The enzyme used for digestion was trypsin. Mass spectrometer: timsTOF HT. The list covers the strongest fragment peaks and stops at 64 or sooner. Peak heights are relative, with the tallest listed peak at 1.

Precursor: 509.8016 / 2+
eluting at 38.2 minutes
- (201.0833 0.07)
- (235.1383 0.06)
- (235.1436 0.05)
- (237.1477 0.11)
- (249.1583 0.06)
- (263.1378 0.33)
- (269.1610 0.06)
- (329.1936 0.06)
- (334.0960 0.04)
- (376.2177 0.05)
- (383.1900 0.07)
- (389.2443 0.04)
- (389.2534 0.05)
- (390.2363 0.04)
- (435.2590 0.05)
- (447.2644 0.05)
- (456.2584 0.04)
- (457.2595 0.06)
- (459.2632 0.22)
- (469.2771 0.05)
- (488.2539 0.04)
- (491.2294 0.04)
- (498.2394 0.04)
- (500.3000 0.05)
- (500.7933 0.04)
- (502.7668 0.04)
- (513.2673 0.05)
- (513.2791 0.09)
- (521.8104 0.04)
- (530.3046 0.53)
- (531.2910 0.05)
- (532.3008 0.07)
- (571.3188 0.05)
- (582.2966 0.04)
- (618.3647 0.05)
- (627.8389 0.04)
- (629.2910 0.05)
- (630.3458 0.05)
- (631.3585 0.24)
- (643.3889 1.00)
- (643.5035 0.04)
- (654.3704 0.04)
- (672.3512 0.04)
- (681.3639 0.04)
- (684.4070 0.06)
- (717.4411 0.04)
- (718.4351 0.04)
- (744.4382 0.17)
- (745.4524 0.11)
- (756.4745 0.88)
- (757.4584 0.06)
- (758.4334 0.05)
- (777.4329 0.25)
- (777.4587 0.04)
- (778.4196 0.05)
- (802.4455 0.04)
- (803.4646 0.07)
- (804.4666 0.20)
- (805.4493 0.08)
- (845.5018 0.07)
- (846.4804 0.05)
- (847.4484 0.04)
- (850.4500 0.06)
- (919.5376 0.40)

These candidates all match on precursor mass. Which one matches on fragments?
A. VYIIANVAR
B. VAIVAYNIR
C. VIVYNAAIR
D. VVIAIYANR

(A)
A count of matched b and y ions gives 7 for A, 1 for B, 1 for C and 1 for D.

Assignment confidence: high
Marked peaks:
  235.14 a2
  263.14 b2
  376.22 b3
  390.24 internal YII
  459.26 y4
  500.79 parent-H2O^2
  513.28 y5-NH3
  530.30 y5
  643.39 y6
  756.47 y7
  919.54 y8